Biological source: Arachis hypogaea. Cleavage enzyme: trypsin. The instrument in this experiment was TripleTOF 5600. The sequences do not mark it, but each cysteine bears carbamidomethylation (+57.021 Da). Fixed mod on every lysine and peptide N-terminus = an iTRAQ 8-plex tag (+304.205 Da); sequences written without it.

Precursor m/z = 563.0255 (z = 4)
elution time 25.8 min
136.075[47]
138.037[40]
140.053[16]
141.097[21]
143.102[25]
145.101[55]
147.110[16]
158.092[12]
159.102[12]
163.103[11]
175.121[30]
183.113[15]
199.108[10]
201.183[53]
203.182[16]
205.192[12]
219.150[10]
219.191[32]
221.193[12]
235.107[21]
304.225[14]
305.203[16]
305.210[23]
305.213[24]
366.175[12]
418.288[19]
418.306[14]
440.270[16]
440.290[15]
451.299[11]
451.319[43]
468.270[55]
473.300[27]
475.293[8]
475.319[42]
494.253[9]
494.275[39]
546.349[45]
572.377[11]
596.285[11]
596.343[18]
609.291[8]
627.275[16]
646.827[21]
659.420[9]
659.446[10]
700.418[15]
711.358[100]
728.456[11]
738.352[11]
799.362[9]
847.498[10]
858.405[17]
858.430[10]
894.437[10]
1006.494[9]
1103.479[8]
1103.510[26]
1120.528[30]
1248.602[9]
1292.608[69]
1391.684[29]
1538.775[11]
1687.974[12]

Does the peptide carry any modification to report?
None.

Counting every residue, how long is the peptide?
16 residues.

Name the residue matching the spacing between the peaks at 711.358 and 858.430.
Measured gap 147.072 versus residue mass 147.068: a match to phenylalanine (F).

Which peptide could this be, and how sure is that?
* YQDFVTAPEREDFTAR (prob. 0.99)

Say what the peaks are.
136.08,Y immonium
158.09,y1-NH3
175.12,y1
305.21,tag ion
440.29,a1
468.27,b1
494.28,y4
596.29,y10++
596.34,b2
609.29,y5
627.28,internal-PERED
646.83,y11++
711.36,b3
738.35,y6
858.43,b4
894.44,y7
1006.49,y8-NH3
1103.51,y9-NH3
1120.53,y9
1292.61,y11
1391.68,y12
1538.78,y13

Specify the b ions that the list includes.
b1, b2, b3 and b4.

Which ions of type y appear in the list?
y1, y4, y5, y6, y7, y9, y10, y11, y12 and y13.